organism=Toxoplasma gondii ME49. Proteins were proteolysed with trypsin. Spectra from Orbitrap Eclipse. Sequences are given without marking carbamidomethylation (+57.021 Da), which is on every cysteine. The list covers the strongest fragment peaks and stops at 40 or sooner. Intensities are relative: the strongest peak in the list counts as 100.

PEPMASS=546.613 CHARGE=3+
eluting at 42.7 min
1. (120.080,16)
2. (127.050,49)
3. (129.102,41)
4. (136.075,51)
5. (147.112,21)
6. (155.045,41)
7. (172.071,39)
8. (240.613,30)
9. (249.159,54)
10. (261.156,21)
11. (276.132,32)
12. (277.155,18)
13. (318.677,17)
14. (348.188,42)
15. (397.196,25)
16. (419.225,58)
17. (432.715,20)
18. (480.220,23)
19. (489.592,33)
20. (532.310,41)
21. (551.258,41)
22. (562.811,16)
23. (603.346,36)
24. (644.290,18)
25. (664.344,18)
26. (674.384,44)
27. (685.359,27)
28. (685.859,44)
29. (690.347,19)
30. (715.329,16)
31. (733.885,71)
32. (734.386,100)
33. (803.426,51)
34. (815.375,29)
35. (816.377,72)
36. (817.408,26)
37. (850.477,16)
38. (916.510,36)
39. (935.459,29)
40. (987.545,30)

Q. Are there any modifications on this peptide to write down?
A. The answer is no.

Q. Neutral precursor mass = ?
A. 1636.817 Da, which is the difference m/z − 1.00728 multiplied by 3.

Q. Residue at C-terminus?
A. Residue: lysine (K).

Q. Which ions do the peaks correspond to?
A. 147.11 (y1), 261.16 (y2), 348.19 (y3), 419.23 (y4), 532.31 (y5), 603.35 (y6), 674.38 (y7), 803.43 (y8), 916.51 (y9), 987.55 (y10), 562.81 (y11++), 685.36 (y14++), 733.89 (y15++), 489.59 (y15+++), 172.07 (b2), 129.10 (y1-H2O), 155.05 (b2-NH3), 480.22 (int(PSSAH)), 551.26 (int(PSSAHA)), 685.86 (y14++ 13C), 734.39 (y15++ 13C)

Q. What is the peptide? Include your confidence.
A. GNPSSAHAIEAALASNK (confident, 99%)